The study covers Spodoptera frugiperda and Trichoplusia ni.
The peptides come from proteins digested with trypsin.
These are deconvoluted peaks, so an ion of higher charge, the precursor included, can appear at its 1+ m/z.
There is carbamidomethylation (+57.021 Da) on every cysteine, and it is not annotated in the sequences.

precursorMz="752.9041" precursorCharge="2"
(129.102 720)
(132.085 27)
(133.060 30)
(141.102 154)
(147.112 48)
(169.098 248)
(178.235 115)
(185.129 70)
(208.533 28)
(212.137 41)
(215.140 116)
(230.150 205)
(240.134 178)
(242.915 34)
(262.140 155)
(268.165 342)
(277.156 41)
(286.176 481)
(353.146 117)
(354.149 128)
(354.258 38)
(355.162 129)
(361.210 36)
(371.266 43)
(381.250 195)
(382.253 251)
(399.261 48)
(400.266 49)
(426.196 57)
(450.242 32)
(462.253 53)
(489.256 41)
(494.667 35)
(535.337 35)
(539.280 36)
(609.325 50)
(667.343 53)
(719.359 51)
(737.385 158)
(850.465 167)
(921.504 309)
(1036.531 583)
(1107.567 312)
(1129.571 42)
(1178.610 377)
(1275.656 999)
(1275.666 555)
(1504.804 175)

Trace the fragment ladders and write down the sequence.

Precursor at m/z 752.9041 and 2+, hence neutral mass 1503.794 Da.

y ladder, starting at 19.018 for water plus a proton, read from the C-terminus:
y1 147.112: +128.094 = K
y2 262.140: +115.028 = D
y3 361.210: +99.070 = V
y4 462.253: +101.043 = T
y5 609.325: +147.072 = F
y6 737.385: +128.060 = Q
y7 850.465: +113.080 = L/I
y8 921.504: +71.039 = A
y9 1036.531: +115.027 = possibly D
y10 1107.567: +71.036 = A
y11 1178.610: +71.043 = A
y12 1275.656: +97.046 = P
Mass difference, last y ion to MH+: 229.14 = a gap that could be K + T

Combined: [229.14 Da]PAA[115.027 Da]ALQFTVDK. These steps give only the mass of each gap. Any L could be I.

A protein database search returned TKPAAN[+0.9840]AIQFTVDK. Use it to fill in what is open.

Gap 229.14 -> TK (229.143)
Gap 115.027 -> N[+0.9840] (115.027)
Its calculated mass is 1503.793 Da, and the precursor gives 1503.794.

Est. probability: 99%
Interpreted peaks: y1-18 at 129.10; int(PA-28) at 141.10; y1 at 147.11; int(PA) at 169.10; int(AI) at 185.13; b2-18 at 212.14; b2 at 230.15; int(PAA) at 240.13; y2 at 262.14; int(PAAN[+0.9840]) at 355.16; y3 at 361.21; int(PAAN[+0.9840]A) at 426.20; y4 at 462.25; int(PAAN[+0.9840]AI) at 539.28; y5 at 609.33; y6 at 737.39; y7 at 850.47; y8 at 921.50; y9 at 1036.53; y10 at 1107.57; y11 at 1178.61; y12 at 1275.66; precursor at 1504.80